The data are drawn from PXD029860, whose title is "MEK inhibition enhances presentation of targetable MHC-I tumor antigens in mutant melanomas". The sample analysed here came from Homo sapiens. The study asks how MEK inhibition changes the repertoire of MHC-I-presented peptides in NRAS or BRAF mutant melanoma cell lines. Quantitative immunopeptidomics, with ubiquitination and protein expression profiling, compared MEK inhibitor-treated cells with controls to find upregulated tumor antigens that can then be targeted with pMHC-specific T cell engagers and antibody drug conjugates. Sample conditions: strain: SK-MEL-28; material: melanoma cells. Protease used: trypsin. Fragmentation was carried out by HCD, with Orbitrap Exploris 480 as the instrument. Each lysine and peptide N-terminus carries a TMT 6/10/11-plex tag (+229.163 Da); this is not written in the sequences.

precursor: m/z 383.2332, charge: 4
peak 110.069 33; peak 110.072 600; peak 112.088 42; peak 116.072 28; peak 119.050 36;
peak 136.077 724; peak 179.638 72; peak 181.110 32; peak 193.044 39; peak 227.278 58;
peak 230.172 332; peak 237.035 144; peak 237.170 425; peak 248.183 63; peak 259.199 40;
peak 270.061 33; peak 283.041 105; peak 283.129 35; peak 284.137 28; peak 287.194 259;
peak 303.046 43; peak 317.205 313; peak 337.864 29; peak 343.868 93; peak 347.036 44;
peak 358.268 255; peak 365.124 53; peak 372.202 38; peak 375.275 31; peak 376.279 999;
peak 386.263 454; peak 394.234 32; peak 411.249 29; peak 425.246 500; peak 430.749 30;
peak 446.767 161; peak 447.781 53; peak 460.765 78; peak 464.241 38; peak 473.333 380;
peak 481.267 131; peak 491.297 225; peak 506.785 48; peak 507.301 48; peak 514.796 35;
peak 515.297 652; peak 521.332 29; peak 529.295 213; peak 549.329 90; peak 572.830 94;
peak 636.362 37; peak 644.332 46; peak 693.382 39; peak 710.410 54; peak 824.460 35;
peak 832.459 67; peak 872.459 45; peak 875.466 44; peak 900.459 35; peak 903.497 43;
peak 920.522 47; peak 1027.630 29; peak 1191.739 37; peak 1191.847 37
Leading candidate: GVYSGRAHPK (confident, 99%)
Modified residues: only the fixed ones; Formula: C63[13C]8H114N18[15N]2O17; Mass error: +10.2 ppm; Taxon: Homo sapiens; Precursor neutral mass: 1528.904 Da
Matched peaks:
376.28: y1
136.08: immonium Y
110.07: immonium H
425.25: b6^2
386.26: b2
237.17: y2^2
473.33: y2
230.17: intact tag
287.19: b1
358.27: a2
491.30: y7^2
529.30: b8^2
572.83: y8^2
549.33: b3
460.77: b7^2
832.46: b6-NH3
447.78: y6^2
920.52: b7
903.50: b7-NH3
112.09: immonium R-NH3
259.20: a1
693.38: b5
372.20: int. SGRA
636.36: b4
521.33: a3